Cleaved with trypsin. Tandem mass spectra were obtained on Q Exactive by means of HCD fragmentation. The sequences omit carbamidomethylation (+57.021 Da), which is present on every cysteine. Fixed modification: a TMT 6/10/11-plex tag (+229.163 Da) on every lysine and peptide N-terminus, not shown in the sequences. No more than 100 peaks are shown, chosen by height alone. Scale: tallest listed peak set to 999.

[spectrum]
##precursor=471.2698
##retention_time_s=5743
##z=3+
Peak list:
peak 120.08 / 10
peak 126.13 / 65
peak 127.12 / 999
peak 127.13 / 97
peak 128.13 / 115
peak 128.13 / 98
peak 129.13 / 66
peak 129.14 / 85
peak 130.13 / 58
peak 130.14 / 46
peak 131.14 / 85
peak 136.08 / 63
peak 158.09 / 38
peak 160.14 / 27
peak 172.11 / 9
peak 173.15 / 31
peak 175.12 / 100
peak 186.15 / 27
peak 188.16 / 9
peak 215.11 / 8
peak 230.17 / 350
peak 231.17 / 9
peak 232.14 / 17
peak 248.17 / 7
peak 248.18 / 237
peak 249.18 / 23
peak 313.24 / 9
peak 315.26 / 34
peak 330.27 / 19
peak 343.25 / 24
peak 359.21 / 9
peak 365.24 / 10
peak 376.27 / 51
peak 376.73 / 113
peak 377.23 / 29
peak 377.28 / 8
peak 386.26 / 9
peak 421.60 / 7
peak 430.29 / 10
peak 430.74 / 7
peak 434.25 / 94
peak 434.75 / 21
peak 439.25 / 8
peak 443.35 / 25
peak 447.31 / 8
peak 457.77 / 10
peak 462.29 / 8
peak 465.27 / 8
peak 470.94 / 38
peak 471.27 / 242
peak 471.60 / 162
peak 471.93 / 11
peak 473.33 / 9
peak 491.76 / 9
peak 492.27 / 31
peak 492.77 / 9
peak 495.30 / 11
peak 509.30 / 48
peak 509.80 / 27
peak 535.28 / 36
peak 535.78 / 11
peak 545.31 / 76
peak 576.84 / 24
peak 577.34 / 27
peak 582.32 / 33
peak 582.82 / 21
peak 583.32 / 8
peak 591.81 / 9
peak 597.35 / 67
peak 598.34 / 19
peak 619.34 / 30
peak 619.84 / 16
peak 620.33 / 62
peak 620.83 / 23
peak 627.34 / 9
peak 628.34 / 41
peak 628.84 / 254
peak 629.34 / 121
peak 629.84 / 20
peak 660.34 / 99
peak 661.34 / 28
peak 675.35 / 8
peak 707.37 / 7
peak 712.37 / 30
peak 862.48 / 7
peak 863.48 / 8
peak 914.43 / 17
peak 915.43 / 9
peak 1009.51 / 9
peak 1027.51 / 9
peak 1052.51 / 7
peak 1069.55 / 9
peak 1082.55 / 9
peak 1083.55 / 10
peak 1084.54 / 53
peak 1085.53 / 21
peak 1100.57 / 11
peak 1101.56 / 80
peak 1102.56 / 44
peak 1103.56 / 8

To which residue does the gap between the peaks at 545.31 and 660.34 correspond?
A residue mass of 115.03, that of aspartate (D), matches the observed gap of 115.03.

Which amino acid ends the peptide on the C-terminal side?
Arginine, symbol R.

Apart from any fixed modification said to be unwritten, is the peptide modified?
No modifications to list.

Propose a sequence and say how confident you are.
ISDDKYGR, probability 0.99

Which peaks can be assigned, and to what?
126.13  tag reporter
127.12  tag reporter
127.13  tag reporter
128.13  tag reporter
128.13  tag reporter
129.13  tag reporter
129.14  tag reporter
130.13  tag reporter
130.14  tag reporter
131.14  tag reporter
136.08  imm. Y
158.09  y1-NH3
175.12  y1
215.11  y2-NH3
230.17  cleaved tag
231.17  cleaved tag isotope
232.14  y2
315.26  a1
343.25  b1
376.73  y4^2
377.23  y4^2 isotope
430.29  b2
434.25  y5^2
434.75  y5^2 isotope
465.27  precursor-H2O^3
471.27  precursor^3
471.60  precursor^3 isotope
471.93  precursor^3 2nd isotope
491.76  y6^2
509.30  b5^2
509.80  b5^2 isotope
535.28  y7^2
535.78  y7^2 isotope
545.31  b3
582.32  b6-NH3^2
582.82  b6-NH3^2 isotope
619.34  b7^2
619.84  b7^2 isotope
660.34  b4
661.34  b4 isotope
675.35  int(SDDK)
1069.55  y7

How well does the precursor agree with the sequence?
Expected m/z 471.2697; deviation +0.2 ppm.

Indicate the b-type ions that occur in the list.
b1, b2, b3, b4, b5 and b7.